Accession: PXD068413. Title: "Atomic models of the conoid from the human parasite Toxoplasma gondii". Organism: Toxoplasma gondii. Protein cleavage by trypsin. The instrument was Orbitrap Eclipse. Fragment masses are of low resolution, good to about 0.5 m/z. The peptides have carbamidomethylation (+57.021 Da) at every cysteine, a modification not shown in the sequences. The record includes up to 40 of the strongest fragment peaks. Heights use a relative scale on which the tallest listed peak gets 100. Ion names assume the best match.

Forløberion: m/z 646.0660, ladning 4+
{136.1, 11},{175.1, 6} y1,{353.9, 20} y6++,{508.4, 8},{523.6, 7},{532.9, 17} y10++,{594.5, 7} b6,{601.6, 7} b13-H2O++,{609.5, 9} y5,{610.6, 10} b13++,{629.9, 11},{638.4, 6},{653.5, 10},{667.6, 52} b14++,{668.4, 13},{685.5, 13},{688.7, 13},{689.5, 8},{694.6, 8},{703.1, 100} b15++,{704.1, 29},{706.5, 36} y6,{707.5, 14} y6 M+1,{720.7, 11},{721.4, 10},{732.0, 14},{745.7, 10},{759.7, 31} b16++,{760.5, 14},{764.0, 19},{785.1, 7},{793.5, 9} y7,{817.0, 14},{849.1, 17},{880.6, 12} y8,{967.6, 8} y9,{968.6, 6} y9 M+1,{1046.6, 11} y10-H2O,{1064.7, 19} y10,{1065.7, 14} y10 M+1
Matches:
- SIQAHGDGSAHSANALPSSSPSSFLR - 90%
Chemical formula: C108H169N35O39; Precursor mass error: +1.2 ppm; Matched intensity: 61%; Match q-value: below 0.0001; Measured neutral mass: 2580.235 Da; Stretches of unproven order: S1-G6, D7-A13, S22-L25